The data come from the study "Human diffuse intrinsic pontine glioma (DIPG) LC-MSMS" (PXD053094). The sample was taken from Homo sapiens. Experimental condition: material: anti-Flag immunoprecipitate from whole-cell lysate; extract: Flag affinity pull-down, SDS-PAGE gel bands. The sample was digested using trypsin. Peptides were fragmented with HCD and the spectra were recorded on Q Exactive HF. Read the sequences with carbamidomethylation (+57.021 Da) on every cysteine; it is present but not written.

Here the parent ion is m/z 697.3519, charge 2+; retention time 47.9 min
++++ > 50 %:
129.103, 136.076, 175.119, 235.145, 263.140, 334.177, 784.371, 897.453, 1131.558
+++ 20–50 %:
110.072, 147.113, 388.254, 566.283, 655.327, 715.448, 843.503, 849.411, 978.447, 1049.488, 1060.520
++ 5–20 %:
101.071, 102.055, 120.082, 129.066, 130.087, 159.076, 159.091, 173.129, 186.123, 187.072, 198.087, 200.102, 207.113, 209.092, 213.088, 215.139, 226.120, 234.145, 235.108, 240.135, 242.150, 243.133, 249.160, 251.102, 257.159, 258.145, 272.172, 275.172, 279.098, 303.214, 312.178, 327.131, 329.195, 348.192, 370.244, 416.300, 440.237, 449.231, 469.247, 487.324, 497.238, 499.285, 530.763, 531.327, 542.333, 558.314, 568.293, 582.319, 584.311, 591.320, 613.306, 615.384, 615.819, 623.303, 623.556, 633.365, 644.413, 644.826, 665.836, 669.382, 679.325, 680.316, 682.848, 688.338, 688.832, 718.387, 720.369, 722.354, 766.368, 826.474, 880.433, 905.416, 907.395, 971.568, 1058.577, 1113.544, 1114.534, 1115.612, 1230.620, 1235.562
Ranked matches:
- YVAYIESQGAHR (99%)
PTMs: none
Chemical formula: C62H92N18O19
Mass error: +7.6 ppm
Explained intensity: 58%
Cleavages seen: 10 of 11
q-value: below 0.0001
Protein: Lysine-specific demethylase 4B (KDM4B, O94953)
Precursor neutral mass: 1392.689 Da
Order taken from the database: G9-A10
Labelled peaks:
m/z 136.076: Imm-Y
m/z 1131.558: y10
m/z 784.371: y7
m/z 235.145: a2
m/z 897.453: y8
m/z 263.140: b2
m/z 175.119: y1
m/z 334.177: b3
m/z 1060.520: y9
m/z 655.327: y6
m/z 110.072: Imm-H
m/z 566.283: y10++
m/z 688.832: prec-NH3++
m/z 101.071: Imm-Q
m/z 235.108: internal-AY
m/z 207.113: internal-AY-CO
m/z 615.819: y11++
m/z 440.237: y4
m/z 469.247: a4
m/z 102.055: Imm-E
m/z 497.238: b4
m/z 568.293: y5
m/z 688.338: prec-H2O++
m/z 312.178: y2
m/z 530.763: y9++
m/z 449.231: y8++
m/z 766.368: y7-H2O
m/z 1230.620: y11
m/z 215.139: internal-IE-CO
m/z 1114.534: y10-NH3
m/z 243.133: internal-IE
m/z 1113.544: y10-H2O
m/z 880.433: y8-NH3
m/z 129.066: internal-GA
m/z 348.192: internal-AYI